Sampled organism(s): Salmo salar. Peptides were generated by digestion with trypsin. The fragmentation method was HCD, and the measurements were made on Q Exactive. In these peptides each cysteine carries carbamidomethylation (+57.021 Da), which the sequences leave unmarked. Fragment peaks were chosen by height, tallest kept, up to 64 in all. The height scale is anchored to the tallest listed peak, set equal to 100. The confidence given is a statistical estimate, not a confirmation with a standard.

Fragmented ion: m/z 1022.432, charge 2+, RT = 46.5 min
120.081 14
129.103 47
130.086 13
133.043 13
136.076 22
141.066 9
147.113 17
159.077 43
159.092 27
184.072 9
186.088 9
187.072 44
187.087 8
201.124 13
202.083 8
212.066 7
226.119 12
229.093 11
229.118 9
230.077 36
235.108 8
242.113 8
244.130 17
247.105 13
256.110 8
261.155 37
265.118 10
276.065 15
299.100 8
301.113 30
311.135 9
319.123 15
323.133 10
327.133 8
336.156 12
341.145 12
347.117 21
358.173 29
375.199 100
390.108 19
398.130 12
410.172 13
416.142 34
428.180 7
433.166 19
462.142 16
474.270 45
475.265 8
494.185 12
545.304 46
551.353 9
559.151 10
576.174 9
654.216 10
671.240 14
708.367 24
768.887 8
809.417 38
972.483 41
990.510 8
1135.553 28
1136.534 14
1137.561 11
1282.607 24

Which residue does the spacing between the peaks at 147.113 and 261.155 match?
The gap comes to 114.042. The residue that fits is asparagine (N), residue mass 114.043.

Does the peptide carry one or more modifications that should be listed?
The answer is no.

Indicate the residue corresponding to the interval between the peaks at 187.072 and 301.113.
The step is 114.041; asparagine (N) has residue mass 114.043 and matches it.

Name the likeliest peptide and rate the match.
DANDCWFYYTYAVNNK
Estimated confidence: very high

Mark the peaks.
y1 at 147.113 | y2 at 261.155 | y3 at 375.199 | y4 at 474.270 | y5 at 545.304 | y6 at 708.367 | y7 at 809.417 | y8 at 972.483 | y9 at 1135.553 | y10 at 1282.607 | b2 at 187.072 | b3 at 301.113 | b4 at 416.142 | b5 at 576.174 | y1-H2O at 129.103 | y1-NH3 at 130.086 | y2-NH3 at 244.130 | y3-NH3 at 358.173 | b4-H2O at 398.130 | b5-NH3 at 559.151 | a2 at 159.077 | int. AN at 186.088 | int. ND-CO at 202.083 | int. NN at 229.093 | int. ND at 230.077 | int. YA at 235.108 | int. YT at 265.118 | int. DC at 276.065 | int. CW-CO at 319.123 | int. YY at 327.133 | int. TYA at 336.156 | int. CW at 347.117 | int. NDC at 390.108 | int. YYT-H2O at 410.172 | int. YYT at 428.180 | int. DCW at 462.142 | int. CWF at 494.185 | imm F at 120.081 | imm C(cam) at 133.043 | imm Y at 136.076 | imm W at 159.092

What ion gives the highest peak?
m/z: 375.199 | Ion: y3 | Description: the last 3 residues (NNK), charge 1+

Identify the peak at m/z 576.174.
The ion b5 accounts for m/z 576.174: the first 5 residues (DANDC), charge 1+.

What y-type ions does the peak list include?
y1, y2, y3, y4, y5, y6, y7, y8, y9 and y10.

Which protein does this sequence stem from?
Integrin beta (LOC106583976, A0ABM3DH16), residues 695 to 710 (shared; other genes: 1).